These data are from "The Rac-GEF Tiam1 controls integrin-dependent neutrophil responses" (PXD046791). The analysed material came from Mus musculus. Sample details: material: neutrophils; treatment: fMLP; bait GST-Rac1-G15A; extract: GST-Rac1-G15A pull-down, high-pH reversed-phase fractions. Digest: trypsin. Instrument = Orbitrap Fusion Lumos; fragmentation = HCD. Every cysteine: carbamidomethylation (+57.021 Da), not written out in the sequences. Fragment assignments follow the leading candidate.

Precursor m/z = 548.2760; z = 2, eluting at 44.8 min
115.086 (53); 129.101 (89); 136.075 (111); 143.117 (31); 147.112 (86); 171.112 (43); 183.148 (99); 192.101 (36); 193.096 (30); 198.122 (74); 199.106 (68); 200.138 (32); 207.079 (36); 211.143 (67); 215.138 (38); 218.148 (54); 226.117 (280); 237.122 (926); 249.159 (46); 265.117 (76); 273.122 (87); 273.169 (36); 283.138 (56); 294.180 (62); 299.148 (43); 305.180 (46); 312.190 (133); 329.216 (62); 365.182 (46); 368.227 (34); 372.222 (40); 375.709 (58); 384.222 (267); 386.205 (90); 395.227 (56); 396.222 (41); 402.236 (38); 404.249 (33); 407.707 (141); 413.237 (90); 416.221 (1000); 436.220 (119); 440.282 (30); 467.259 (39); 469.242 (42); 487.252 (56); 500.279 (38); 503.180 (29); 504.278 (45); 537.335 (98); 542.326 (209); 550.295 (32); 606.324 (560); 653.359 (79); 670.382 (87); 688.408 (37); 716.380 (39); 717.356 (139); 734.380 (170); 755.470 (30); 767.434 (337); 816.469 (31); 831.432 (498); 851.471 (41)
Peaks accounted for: 147.112 (y1), 218.148 (y2), 365.182 (y3), 436.220 (y4), 606.324 (y6), 734.380 (y7), 831.432 (y8), 416.221 (y8^2+), 265.117 (b2), 129.101 (y1-H2O), 200.138 (y2-H2O), 372.222 (y4-CH4SO), 542.326 (y6-CH4SO), 670.382 (y7-CH4SO), 717.356 (y7-NH3), 767.434 (y8-CH4SO), 384.222 (y8-CH4SO^2+), 407.707 (y8-NH3^2+), 237.122 (a2), 143.117 (int. GL-CO), 171.112 (int. GL), 198.122 (int. PQ-CO), 226.117 (int. PQ), 283.138 (int. PQG), 396.222 (int. PQGL), 467.259 (int. PQGLA), 136.075 (imm. Y)
Ranking:
1. TYPQGLAM[+15.9949]AK | 99%
Monoisotopic mass: 1094.5430 Da | Explained intensity: 74% | Protein: Ras-related C3 botulinum toxin substrate 1 (Rac1, P63001) | Residues: 138-147 | Taxon: Mus musculus | Neutral mass: 1094.537 Da | Specificity: one end was not made by the enzyme | Order not fixed by the main ion series: T1-Y2, G5-L6